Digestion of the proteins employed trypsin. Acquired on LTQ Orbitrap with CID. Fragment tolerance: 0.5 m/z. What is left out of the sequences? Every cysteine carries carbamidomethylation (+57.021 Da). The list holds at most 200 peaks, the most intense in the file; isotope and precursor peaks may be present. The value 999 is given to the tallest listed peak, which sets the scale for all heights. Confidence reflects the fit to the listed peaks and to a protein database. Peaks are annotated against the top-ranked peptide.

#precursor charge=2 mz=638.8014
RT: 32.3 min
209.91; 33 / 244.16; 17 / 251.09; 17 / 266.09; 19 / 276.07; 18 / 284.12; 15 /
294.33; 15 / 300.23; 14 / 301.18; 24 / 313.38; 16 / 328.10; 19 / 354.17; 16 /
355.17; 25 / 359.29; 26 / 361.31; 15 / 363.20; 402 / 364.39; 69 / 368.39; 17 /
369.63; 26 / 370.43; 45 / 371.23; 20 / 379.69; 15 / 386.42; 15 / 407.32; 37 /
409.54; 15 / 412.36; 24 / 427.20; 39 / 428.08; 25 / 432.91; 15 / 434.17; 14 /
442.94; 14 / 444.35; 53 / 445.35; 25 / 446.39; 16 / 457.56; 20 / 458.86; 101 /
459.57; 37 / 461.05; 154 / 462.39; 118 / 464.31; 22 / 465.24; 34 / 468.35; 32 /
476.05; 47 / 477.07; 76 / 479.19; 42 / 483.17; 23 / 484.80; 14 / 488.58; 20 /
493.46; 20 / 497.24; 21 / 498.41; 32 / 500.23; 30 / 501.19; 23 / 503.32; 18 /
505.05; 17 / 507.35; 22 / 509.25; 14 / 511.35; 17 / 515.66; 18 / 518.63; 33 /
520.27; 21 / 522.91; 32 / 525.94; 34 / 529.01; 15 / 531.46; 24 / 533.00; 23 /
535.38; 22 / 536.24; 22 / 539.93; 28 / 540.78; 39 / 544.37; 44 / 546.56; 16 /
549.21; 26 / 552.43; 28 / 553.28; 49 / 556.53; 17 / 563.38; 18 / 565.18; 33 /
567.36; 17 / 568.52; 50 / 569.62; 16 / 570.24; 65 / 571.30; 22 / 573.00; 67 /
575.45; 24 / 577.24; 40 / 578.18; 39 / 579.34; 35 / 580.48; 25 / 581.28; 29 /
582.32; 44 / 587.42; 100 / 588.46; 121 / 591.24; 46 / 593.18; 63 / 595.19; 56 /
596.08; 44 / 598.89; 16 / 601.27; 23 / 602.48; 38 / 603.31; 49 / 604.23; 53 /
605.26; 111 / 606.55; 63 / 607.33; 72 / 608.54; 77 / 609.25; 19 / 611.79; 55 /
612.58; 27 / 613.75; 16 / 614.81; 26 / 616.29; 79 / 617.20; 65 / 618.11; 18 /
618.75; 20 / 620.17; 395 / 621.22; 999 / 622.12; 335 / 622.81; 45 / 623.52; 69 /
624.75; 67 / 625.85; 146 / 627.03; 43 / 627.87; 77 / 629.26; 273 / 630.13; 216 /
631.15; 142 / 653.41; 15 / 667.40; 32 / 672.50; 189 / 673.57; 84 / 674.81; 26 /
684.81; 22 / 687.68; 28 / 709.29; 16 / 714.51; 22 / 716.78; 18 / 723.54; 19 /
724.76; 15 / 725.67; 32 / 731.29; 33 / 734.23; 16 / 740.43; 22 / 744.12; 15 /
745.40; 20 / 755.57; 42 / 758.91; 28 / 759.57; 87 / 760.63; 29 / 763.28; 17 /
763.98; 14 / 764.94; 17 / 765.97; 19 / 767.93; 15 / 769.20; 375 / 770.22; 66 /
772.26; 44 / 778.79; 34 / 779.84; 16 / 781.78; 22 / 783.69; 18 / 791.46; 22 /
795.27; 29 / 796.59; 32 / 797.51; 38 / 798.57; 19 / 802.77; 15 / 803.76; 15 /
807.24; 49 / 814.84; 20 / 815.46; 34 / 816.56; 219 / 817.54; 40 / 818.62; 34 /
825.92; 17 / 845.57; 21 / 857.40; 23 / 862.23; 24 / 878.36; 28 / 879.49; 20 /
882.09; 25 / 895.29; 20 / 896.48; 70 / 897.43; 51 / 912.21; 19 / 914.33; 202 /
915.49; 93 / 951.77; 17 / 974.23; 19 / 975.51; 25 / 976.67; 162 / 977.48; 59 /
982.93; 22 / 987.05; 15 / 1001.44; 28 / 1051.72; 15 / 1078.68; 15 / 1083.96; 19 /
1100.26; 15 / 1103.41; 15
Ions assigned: 363.20 = y3 +STR, 462.39 = y4 +V, 575.45 = y5 +L, 672.50 = y6 +P, 759.57 = y7 +S, 816.56 = y8 +G, 976.67 = y9 +C, 301.18 = b3 +DGQ, 461.05 = b4 +C, 605.26 = b6 +GS, 815.46 = b8 +PL, 1001.44 = b10 +VS, 500.23 = b5-H2O, 587.42 = b6-H2O, 896.48 = b9-H2O, 364.39 = y3 iso1, 673.57 = y6 iso1, 760.63 = y7 iso1, 817.54 = y8 iso1, 977.48 = y9 iso1
Ranked matches:
1. DGQCGSPLVSTR, 0.99
Modifications: only the fixed ones
Precursor mass error: +0.4 ppm
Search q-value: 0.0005
Stretches of unproven order: D1-Q3, T11-R12